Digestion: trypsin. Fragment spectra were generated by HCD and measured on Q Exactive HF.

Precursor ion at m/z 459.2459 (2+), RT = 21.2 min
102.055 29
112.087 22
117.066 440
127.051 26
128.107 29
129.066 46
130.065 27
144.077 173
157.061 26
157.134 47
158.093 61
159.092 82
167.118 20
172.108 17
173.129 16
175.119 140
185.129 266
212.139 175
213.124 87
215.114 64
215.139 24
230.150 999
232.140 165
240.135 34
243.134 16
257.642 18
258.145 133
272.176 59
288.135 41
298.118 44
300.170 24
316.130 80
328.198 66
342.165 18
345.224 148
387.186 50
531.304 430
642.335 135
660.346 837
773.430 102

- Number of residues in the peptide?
  Peptide length = 7 residues.

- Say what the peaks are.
  y(1) +R (175.119) | y(2) +G (232.140) | y(3) +I (345.224) | y(4) +W (531.304) | y(5) +E (660.346) | y(6) +L (773.430) | b(2) +[+57.0215]-SL (258.145) | b(3) +E (387.186) | y(1)-NH3 (158.093) | y(2)-NH3 (215.114) | y(3)-NH3 (328.198) | y(4)-NH3 2+ (257.642) | y(5)-H2O (642.335) | b(2)-H2O (240.135) | a(1) (117.066) | a(2) (230.150) | int. LE-CO (215.139) | int. LE (243.134) | int. WI-CO (272.176) | int. EW-CO (288.135) | int. EW-H2O (298.118) | int. WI (300.170) | int. EW (316.130) | immonium E (102.055) | immonium R-NH3 (112.087) | immonium W (159.092)

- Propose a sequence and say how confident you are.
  {"[+57.0215]-SLEWIGR": "highly likely, 85%", "none of these": "less likely, 15%"}

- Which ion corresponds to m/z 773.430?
  Identity of m/z 773.430: y(6) - the last 6 residues (LEWIGR), charge 1+.

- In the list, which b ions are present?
  b2 and b3.

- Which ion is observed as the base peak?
  It is a(2) at m/z 230.150: the first 2 residues (SL), charge 1+, minus CO.

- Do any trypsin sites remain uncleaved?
  No.